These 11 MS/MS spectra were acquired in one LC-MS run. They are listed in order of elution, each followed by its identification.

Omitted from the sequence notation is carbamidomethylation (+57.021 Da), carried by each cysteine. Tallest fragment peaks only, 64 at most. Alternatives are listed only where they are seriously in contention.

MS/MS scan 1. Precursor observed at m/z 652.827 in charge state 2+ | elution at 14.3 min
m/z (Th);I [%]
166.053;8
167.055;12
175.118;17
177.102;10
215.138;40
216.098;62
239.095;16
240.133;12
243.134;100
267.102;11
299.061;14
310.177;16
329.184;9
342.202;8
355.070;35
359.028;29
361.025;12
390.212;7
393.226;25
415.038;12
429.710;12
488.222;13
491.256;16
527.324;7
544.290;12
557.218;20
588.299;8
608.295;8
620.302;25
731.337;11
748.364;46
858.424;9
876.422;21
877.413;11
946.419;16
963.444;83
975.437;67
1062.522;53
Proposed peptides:
* LEVSQQETNTR	0.99
Molecular formula: C52H89N17O22; Theoretical neutral mass: 1303.6368 Da; Stretches of unproven order: L1-E2, N9-T10
Assigned peaks:
- 175.12: y1
- 215.14: a2
- 216.10: int. SQ
- 243.13: b2
- 342.20: b3
- 390.21: y3
- 429.71: y7-H2O++
- 491.26: y4
- 620.30: y5
- 731.34: y6-NH3
- 748.36: y6
- 876.42: y7
- 946.42: y8-NH3
- 963.44: y8
- 1062.52: y9

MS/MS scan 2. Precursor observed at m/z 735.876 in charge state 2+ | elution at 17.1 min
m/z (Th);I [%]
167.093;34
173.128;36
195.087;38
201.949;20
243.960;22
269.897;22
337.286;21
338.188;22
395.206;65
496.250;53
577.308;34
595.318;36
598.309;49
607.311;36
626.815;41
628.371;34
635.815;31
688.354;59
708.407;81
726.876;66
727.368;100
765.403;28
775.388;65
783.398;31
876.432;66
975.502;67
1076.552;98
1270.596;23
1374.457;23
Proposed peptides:
* TVGHTVTSPEDTVK	0.99
Molecular formula: C62H103N17O24; Theoretical neutral mass: 1469.7362 Da; Stretches of unproven order: T1-V2, P9-K14
Assigned peaks:
- 167.09: int. GH-CO
- 173.13: a2
- 195.09: int. GH
- 395.21: b4
- 496.25: b5
- 577.31: b6-H2O
- 595.32: b6
- 598.31: y11-H2O++
- 607.31: y11++
- 626.82: y12-H2O++
- 635.82: y12++
- 688.35: y6
- 726.88: p-H2O++
- 727.37: p-NH3++
- 765.40: b8-H2O
- 775.39: y7
- 783.40: b8
- 876.43: y8
- 975.50: y9
- 1076.55: y10

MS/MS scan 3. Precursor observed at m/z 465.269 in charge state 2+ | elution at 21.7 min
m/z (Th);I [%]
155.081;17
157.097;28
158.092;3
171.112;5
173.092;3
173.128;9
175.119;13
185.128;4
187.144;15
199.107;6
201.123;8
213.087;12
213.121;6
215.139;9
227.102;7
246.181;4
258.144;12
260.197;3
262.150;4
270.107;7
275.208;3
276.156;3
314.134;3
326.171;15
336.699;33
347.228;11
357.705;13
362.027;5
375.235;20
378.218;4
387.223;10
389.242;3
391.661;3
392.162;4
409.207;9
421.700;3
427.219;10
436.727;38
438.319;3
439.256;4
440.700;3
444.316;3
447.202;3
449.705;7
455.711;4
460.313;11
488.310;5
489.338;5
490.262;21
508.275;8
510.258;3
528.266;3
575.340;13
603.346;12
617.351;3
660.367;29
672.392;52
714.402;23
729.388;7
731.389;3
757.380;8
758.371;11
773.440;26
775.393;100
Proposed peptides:
* GVTPDITVK	0.99
Molecular formula: C41H72N10O14; Theoretical neutral mass: 928.5229 Da; Stretches of unproven order: G1-V2, V8-K9
Assigned peaks:
- 157.10: b2
- 246.18: y2
- 258.14: b3
- 314.13: int. TPD
- 326.17: int. PDI
- 336.70: y6++
- 347.23: y3
- 378.22: y7-H2O++
- 387.22: y7++
- 427.22: int. TPDI
- 460.31: y4
- 575.34: y5
- 672.39: y6
- 773.44: y7

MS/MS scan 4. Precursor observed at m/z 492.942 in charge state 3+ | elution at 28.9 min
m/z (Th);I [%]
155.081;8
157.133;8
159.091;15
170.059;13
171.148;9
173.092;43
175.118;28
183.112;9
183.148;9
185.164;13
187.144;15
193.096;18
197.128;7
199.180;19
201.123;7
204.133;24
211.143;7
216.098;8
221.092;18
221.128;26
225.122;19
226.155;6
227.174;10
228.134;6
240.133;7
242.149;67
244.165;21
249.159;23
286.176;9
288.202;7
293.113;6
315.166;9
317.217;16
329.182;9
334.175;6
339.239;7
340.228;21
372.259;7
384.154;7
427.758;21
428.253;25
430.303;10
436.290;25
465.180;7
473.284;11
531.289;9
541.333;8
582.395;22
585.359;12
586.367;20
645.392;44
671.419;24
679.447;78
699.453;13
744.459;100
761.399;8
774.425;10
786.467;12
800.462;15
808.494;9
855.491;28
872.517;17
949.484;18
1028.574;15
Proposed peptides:
* TALYGYEPPIKPK	0.99
Molecular formula: C71H109N15O19; Theoretical neutral mass: 1475.8024 Da; Stretches of unproven order: T1-A2, G5-Y6, P9-I10, P12-K13
Assigned peaks:
- 155.08: b2-H2O
- 173.09: b2
- 226.16: y2-H2O
- 244.17: y2
- 286.18: b3
- 334.18: int. LYG
- 339.24: int. PIK
- 340.23: y6++
- 372.26: y3
- 384.15: int. YGY
- 436.29: int. PPIK
- 582.40: y5
- 679.45: y6
- 808.49: y7
- 1028.57: y9

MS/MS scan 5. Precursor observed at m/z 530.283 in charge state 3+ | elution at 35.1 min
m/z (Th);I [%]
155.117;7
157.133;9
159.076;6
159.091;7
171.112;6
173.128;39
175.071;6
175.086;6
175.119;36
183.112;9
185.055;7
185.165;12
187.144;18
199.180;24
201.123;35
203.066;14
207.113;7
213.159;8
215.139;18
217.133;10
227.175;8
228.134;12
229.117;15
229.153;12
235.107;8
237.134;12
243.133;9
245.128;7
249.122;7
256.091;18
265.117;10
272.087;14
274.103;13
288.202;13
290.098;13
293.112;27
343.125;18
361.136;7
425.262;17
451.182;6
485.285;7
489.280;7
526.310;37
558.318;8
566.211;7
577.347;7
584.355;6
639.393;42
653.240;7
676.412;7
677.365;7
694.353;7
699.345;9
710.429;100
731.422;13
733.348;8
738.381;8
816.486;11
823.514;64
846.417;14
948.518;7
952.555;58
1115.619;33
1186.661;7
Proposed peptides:
* LSDSAYEIALTHIR	0.99
Molecular formula: C70H113N19O23; Theoretical neutral mass: 1587.8257 Da; Stretches of unproven order: D3-S4
Assigned peaks:
- 159.08: int. SA
- 173.13: a2
- 175.07: int. SD-CO
- 175.12: y1
- 183.11: b2-H2O
- 185.06: int. SD-H2O
- 187.14: int. LT-CO
- 201.12: b2
- 203.07: int. SD
- 207.11: int. AY-CO
- 215.14: int. LT
- 235.11: int. AY
- 243.13: int. EI
- 256.09: int. DSA-H2O
- 265.12: int. YE-CO
- 272.09: int. SDS-H2O
- 274.10: int. DSA
- 288.20: y2
- 290.10: int. SDS
- 293.11: int. YE
- 361.14: int. SDSA
- 425.26: y3
- 451.18: int. SAYE
- 526.31: y4
- 558.32: y9++
- 639.39: y5
- 710.43: y6
- 738.38: y13++
- 823.51: y7
- 952.56: y8
- 1115.62: y9
- 1186.66: y10

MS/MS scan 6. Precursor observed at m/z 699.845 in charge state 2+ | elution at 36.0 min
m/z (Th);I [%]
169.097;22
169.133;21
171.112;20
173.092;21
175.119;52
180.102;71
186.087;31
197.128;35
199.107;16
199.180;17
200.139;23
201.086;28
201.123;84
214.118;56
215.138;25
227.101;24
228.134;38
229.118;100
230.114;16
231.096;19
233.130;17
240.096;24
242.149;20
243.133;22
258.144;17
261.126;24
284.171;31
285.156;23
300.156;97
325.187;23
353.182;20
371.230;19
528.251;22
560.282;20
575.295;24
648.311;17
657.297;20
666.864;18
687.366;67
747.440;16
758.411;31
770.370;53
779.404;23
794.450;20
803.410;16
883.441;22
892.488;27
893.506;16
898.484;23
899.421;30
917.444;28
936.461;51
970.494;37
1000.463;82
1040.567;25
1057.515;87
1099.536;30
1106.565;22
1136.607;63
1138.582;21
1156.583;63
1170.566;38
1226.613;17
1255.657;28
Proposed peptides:
* VEAVTELESM(ox)FK	0.99
Molecular formula: C61H99N13O22S; Theoretical neutral mass: 1397.6748 Da; Stretches of unproven order: V1-E2, S9-K12
Assigned peaks:
- 201.12: a2
- 229.12: b2
- 300.16: b3
- 528.25: y4
- 657.30: y5
- 770.37: y6
- 899.42: y7
- 1000.46: y8
- 1099.54: y9
- 1170.57: y10

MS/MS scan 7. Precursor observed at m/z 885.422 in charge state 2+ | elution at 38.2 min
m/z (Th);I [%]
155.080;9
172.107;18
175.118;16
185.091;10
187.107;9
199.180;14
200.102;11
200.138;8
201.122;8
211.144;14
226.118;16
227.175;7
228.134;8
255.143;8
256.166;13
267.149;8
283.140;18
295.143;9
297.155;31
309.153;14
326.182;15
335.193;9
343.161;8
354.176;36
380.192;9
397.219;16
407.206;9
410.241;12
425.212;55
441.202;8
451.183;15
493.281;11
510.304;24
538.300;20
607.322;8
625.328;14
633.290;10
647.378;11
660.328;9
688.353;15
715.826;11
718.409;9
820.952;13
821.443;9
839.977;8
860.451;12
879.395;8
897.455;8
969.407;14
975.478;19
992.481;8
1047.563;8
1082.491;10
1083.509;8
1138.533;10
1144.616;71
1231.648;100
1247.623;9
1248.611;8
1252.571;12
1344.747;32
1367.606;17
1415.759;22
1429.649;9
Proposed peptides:
* AALFDNYDSIEEGGIR	0.90
Molecular formula: C77H116N20O28; Theoretical neutral mass: 1768.8268 Da; Stretches of unproven order: A1-L3, S9-I10, E11-I15
Assigned peaks:
- 175.12: y1
- 256.17: b3
- 660.33: y6
- 860.45: y8
- 975.48: y9
- 1138.53: y10
- 1252.57: y11
- 1367.61: y12

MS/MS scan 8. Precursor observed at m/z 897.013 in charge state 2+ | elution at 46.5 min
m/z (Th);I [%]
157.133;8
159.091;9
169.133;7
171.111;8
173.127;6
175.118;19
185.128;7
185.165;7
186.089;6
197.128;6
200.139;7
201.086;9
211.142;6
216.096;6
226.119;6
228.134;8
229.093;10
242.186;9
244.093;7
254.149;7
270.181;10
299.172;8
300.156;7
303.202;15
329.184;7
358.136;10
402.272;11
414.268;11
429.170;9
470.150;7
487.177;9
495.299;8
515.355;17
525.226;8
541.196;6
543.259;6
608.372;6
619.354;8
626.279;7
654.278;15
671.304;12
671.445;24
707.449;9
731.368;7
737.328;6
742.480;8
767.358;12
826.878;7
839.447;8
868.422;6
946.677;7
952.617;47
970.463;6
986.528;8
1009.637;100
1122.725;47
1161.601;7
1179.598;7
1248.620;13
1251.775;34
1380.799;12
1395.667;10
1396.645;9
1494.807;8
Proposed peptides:
* IANNEELGPLAGVLVGVK	0.99
Molecular formula: C80H137N21O25; Theoretical neutral mass: 1792.0094 Da; Stretches of unproven order: I1-A2, P9-L10, G16-K18
Assigned peaks:
- 157.13: a2
- 171.11: int. LG
- 185.13: b2
- 186.09: int. AN
- 211.14: int. PL
- 216.10: int. NE-CO
- 228.13: int. AGV
- 229.09: int. NN
- 244.09: int. NE
- 270.18: int. GVL
- 299.17: b3
- 300.16: int. ELG
- 303.20: y3
- 358.14: int. NNE
- 402.27: y4
- 429.17: int. ANNE
- 487.18: int. NNEE
- 515.36: y5
- 525.23: b5-NH3
- 654.28: b6-NH3
- 671.30: b6
- 671.45: y7
- 742.48: y8
- 767.36: b7-NH3
- 952.62: y10
- 1009.64: y11
- 1122.73: y12
- 1161.60: b12-H2O
- 1179.60: b12
- 1251.78: y13
- 1380.80: y14

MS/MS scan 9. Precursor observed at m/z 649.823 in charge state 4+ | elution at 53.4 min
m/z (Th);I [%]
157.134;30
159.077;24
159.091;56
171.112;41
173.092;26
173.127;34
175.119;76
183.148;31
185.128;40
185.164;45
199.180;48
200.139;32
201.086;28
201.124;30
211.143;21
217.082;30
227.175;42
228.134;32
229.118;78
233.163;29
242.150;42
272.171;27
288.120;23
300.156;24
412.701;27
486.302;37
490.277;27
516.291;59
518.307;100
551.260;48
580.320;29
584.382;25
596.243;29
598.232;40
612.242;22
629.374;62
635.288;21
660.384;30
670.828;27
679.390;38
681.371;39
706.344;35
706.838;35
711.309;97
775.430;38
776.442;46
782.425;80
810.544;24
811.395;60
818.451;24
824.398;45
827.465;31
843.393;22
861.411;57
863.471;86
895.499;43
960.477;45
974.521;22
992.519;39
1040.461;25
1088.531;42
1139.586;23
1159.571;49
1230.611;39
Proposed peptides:
* VHDDMLLAASEALAAQVTEEHFAK	0.90
Molecular formula: C113H178N30O38S; Theoretical neutral mass: 2595.2639 Da; Stretches of unproven order: V1-M5, A8-L13, T18-K24
Assigned peaks:
- 200.14: y2-H2O
- 201.12: y2-NH3
- 412.70: b7++
- 598.23: b5
- 711.31: b6
- 824.40: b7
- 843.39: y7-H2O
- 861.41: y7
- 960.48: y8
- 1088.53: y9
- 1159.57: y10
- 1230.61: y11

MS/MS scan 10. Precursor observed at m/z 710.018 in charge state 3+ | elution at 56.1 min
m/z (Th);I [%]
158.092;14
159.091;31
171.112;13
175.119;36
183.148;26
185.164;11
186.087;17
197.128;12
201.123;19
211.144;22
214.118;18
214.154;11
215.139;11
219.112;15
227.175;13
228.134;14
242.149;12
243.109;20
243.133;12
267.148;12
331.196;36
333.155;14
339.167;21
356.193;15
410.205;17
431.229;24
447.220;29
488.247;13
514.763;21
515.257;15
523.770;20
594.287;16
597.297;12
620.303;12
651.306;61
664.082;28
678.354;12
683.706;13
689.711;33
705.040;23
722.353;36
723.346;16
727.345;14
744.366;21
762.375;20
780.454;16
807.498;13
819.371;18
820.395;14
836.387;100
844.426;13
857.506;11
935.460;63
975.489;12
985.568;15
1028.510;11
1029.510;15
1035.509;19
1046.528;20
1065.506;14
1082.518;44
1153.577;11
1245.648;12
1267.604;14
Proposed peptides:
* QNLASTFVNAFVNAGFGQDK	0.99
Molecular formula: C95H142N26O30; Theoretical neutral mass: 2127.0385 Da; Stretches of unproven order: Q1-N2, A4-F7, G17-K20
Assigned peaks:
- 158.09: int. NA-CO
- 186.09: int. NA
- 214.12: int. VN
- 219.11: int. AF
- 228.13: int. NL
- 243.11: b2
- 333.16: int. NAF
- 339.17: b3-NH3
- 356.19: b3
- 410.21: b4-NH3
- 447.22: y4
- 594.29: y5
- 597.30: b6-H2O
- 651.31: y6
- 722.35: y7
- 744.37: b7-H2O
- 762.38: b7
- 819.37: y8-NH3
- 836.39: y8
- 844.43: b8-NH3
- 935.46: y9
- 975.49: b9
- 1028.51: b10-H2O
- 1029.51: b10-NH3
- 1046.53: b10
- 1065.51: y10-NH3
- 1082.52: y10
- 1153.58: y11
- 1267.60: y12

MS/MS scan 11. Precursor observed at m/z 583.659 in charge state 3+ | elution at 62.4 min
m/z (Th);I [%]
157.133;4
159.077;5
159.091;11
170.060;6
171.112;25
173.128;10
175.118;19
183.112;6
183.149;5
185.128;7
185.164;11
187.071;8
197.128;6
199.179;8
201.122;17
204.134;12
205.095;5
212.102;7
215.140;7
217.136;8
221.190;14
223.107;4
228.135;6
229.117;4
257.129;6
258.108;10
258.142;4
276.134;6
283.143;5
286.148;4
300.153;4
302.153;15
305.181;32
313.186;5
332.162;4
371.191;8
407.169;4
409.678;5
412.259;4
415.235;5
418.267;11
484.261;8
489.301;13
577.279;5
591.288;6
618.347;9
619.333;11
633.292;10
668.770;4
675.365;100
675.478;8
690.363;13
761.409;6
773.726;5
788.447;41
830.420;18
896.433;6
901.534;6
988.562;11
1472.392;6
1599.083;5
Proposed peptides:
* VAMIGFAASLLGEAITGK	0.99
Molecular formula: C79H133N19O23S; Theoretical neutral mass: 1747.9542 Da; Stretches of unproven order: V1-A2, G5-F6, G17-K18
Assigned peaks:
- 157.13: int. AI-CO
- 159.08: int. AS
- 171.11: b2
- 185.13: int. AI
- 187.07: int. GE
- 197.13: int. IT-H2O
- 201.12: y4-NH3++
- 204.13: y2
- 205.10: int. GF
- 215.14: int. IT
- 258.11: int. GEA
- 276.13: int. GFA
- 300.15: int. LGE
- 302.15: b3
- 305.18: y3
- 371.19: int. LGEA
- 415.24: b4
- 418.27: y4
- 489.30: y5
- 618.35: y6
- 619.33: b6
- 675.37: y7
- 690.36: b7
- 761.41: b8
- 788.45: y8
- 830.42: b9-H2O
- 901.53: y9
- 988.56: y10

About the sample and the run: The sample was obtained from Nicotiana benthamiana. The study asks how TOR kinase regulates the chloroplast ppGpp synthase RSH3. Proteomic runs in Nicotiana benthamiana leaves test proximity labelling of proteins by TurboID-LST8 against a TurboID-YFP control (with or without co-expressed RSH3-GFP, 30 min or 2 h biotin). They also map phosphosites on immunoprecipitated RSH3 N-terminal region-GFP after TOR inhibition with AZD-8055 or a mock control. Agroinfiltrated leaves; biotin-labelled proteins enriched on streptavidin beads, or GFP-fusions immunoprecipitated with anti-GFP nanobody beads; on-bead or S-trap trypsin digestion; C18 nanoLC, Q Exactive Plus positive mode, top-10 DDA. Sample details: material: leaf; treatment: biotin labelling; time: 30 min; extract: streptavidin enrichment of biotinylated proteins. Digestion was done with trypsin. Fragmentation by HCD.